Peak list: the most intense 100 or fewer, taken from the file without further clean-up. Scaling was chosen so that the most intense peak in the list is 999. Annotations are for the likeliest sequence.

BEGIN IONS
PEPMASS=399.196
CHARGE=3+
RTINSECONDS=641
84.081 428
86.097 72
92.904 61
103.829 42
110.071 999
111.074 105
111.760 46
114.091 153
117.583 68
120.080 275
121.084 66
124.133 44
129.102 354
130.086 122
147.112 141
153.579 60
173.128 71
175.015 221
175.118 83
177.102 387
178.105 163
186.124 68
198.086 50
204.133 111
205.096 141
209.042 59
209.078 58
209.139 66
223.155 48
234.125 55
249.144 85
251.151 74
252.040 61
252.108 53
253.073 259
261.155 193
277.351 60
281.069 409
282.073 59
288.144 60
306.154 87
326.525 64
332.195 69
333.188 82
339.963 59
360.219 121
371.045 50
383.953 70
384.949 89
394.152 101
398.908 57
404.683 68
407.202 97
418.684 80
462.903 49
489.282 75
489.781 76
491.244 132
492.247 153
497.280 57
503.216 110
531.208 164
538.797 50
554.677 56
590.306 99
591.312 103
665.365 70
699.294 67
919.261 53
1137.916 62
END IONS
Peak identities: 147.112 = y1; 204.133 = y2; 261.155 = y3; 360.219 = y4; 497.280 = y5; 249.144 = y5 2+; 665.365 = y7; 333.188 = y7 2+; 281.069 = b2; 394.152 = b3; 531.208 = b4; 699.294 = b6; 418.684 = b7 2+; 129.102 = y1-H2O; 130.086 = y1-NH3; 186.124 = y2-H2O; 253.073 = a2; 503.216 = a4; 306.154 = int. HPA; 84.081 = immonium K-NH3; 86.097 = immonium L/I; 110.071 = immonium H; 111.074 = immonium H iso1; 282.073 = b2 iso1
Leading candidate: C(pyrocam)HLHPAHVGGK
Reliability: 75%

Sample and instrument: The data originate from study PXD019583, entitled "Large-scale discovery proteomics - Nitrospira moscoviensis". The origin of the sample is Nitrospira moscoviensis. Experimental condition: run type: fraction series; strain: M-1; genome: NZ_CP011801.1; material: cells; medium: NOB mineral salts medium with nitrite; setting: membrane bioreactor, steady state; extract: soluble protein fraction, high pH reversed-phase fractionated; fraction: high pH fraction 6. Protease for the digest: trypsin. The spectra were recorded on Q Exactive.